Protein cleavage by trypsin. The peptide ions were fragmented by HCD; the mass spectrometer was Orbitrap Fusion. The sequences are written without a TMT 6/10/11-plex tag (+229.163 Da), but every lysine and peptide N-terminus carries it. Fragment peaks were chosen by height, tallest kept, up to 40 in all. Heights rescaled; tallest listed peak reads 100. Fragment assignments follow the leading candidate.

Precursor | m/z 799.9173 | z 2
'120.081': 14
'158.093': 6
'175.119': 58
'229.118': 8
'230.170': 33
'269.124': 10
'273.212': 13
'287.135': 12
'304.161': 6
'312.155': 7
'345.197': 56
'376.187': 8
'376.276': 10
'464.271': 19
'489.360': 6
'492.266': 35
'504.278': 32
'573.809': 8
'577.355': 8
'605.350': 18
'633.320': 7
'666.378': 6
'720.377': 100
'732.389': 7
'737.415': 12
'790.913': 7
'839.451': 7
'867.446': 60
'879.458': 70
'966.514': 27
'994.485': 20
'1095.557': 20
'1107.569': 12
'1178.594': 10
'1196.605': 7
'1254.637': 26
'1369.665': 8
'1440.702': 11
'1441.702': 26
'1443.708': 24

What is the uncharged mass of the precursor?
It comes to 1597.820 Da, via (m/z − 1.00728) × 2.

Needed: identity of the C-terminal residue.
R, that is, arginine.

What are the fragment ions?
720.377: b(4); 879.458: y(7); 867.446: b(5); 175.119: y(1); 345.197: b(1); 492.266: b(2); 230.170: intact tag; 504.278: y(4); 966.514: b(6); 1254.637: y(10); 994.485: y(8); 1095.557: b(7); 464.271: a(2); 605.350: b(3); 120.081: imm. F; 287.135: y(2)-NH3; 1107.569: y(9); 1178.594: b(8)-H2O; 577.355: a(3); 376.187: int. FID; 229.118: int. ID; 732.389: y(6); 1196.605: b(8); 790.913: prec-H2O 2+; 839.451: a(5); 633.320: y(5); 304.161: y(2); 158.093: y(1)-NH3

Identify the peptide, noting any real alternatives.
DFIDFVETVER [99%]

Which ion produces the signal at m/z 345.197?
At m/z 345.197: b(1), corresponding to the first residue (D), charge 1+.

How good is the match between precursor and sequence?
Referenced to the computed m/z of 799.9168, the error is +0.6 ppm.

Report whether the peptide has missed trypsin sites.
Zero missed sites.

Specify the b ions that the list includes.
b1, b2, b3, b4, b5, b6, b7 and b8.